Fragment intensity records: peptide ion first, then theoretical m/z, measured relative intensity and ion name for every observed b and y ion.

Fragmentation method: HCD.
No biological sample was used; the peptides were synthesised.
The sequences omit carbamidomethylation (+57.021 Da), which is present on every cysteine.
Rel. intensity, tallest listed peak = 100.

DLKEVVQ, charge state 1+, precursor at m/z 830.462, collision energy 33
147.076  14 y1 | 229.118  16 b2 | 246.145  14 y2 | 345.213  2 y3 | 357.213  49 b3 | 474.256  2 y4 | 486.256  100 b4 | 585.324  69 b5 | 602.351  10 y5 | 684.393  20 b6 |
715.435  2 y6

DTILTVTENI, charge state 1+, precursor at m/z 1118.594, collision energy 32
217.082  21 b2 | 246.145  22 y2 | 330.166  100 b3 | 443.250  35 b4 | 476.235  8 y4 | 544.298  38 b5 | 643.366  6 b6 | 744.414  5 b7

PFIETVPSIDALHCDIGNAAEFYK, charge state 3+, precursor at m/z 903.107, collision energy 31
147.113  9 y1 | 245.128  95 b2 | 310.176  17 y2 | 358.213  24 b3 | 457.245  16 y3 | 487.255  21 b4 | 586.287  10 y4 | 588.303  10 b5 | 657.324  6 y5 | 687.371  6 b6 |
712.817  10 y12²⁺ | 728.361  4 y6 | 769.359  2 y13²⁺ | 804.877  9 y14²⁺ | 842.404  4 y7 | 862.391  3 y15²⁺ | 899.426  13 y8 | 918.933  4 y16²⁺ | 962.449  6 y17²⁺ | 1010.975  100 y18²⁺ |
1012.510  11 y9 | 1060.510  12 y19²⁺ | 1061.517  4 b20²⁺ | 1111.033  12 y20²⁺ | 1127.537  8 y10 | 1175.555  15 y21²⁺ | 1232.097  11 y22²⁺ | 1287.567  20 y11 | 1424.626  23 y12 | 1537.710  5 y13 |
1608.748  4 y14 | 1723.774  5 y15

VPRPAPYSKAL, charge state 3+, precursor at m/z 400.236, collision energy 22
132.102  7 y1 | 177.118  1 b3²⁺ | 197.128  1 b2 | 203.139  2 y2 | 209.637  1 y4²⁺ | 225.645  1 b4²⁺ | 261.163  6 b5²⁺ | 309.690  4 b6²⁺ | 331.234  1 y3 | 339.695  15 y6²⁺ |
353.230  1 b3 | 391.221  1 b7²⁺ | 418.266  7 y4 | 501.790  4 y9²⁺ | 521.319  26 b5 | 534.303  1 b10²⁺ | 550.317  100 y10²⁺ | 581.329  8 y5 | 678.382  5 y6 | 749.419  1 y7 |
781.436  1 b7 | 846.472  1 y8 | 868.468  1 b8

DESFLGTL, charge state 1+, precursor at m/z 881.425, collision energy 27
132.102  2 y1 | 233.150  11 y2 | 245.077  32 b2 | 290.171  10 y3 | 332.109  68 b3 | 403.255  40 y4 | 479.177  100 b4 | 550.324  21 y5 | 592.261  86 b5 | 637.356  10 y6 |
649.283  31 b6 | 750.330  40 b7

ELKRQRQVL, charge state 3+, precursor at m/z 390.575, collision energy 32
132.102  41 y1 | 231.170  6 y2 | 400.248  34 y6²⁺ | 406.248  31 b6²⁺ | 464.296  100 y7²⁺ | 470.278  23 b7²⁺ | 515.330  4 y4 | 519.812  26 b8²⁺ | 520.838  50 y8²⁺ | 643.389  8 y5 |
655.389  2 b5

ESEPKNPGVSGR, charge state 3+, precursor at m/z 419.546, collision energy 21
160.090  3 y3²⁺ | 175.119  2 y1 | 209.624  5 y4²⁺ | 217.082  5 b2 | 232.140  11 y2 | 286.661  70 y6²⁺ | 319.172  100 y3 | 343.683  2 y7²⁺ | 346.124  2 b3 | 391.688  1 b7²⁺ |
407.730  8 y8²⁺ | 418.241  60 y4 | 420.198  5 b8²⁺ | 456.257  83 y9²⁺ | 469.733  1 b9²⁺ | 475.262  26 y5 | 520.778  7 y10²⁺ | 564.294  9 y11²⁺ | 571.272  1 b5 | 572.315  15 y6 |
685.315  7 b6 | 686.358  7 y7 | 814.453  1 y8 | 839.389  6 b8

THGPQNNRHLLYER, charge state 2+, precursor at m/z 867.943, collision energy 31
175.119  100 y1 | 239.114  41 b2 | 296.135  23 b3 | 467.225  19 y3 | 580.309  12 y4 | 634.834  26 b11²⁺ | 720.379  11 y11²⁺ | 748.889  32 y12²⁺ | 780.887  19 b13²⁺ | 817.419  21 y13²⁺ |
830.452  30 y6 | 905.434  19 b8 | 1560.767  70 b13

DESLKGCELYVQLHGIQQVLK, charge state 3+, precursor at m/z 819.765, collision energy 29
147.113  78 y1 | 244.166  10 y4²⁺ | 245.077  69 b2 | 260.197  76 y2 | 332.109  95 b3 | 359.265  19 y3 | 445.193  19 b4 | 460.195  13 b8²⁺ | 461.777  68 y8²⁺ | 487.324  11 y4 |
516.737  15 b9²⁺ | 518.319  16 y9²⁺ | 573.288  7 b5 | 582.348  16 y10²⁺ | 598.269  16 b10²⁺ | 615.382  14 y5 | 630.309  9 b6 | 631.883  18 y11²⁺ | 647.803  13 b11²⁺ | 713.414  12 y12²⁺ |
728.466  7 y6 | 769.956  12 y13²⁺ | 785.488  100 y7 | 836.904  12 b14²⁺ | 865.414  9 b15²⁺ | 914.493  19 y15²⁺ | 919.383  27 b8 | 921.956  10 b16²⁺ | 922.547  86 y8 | 943.004  72 y16²⁺ |
985.986  14 b17²⁺ | 1007.051  30 y17²⁺ | 1032.467  39 b9 | 1035.631  26 y9 | 1050.015  21 b18²⁺ | 1163.690  19 y10 | 1195.530  21 b10 | 1262.758  15 y11 | 1294.598  11 b11 | 1422.657  6 b12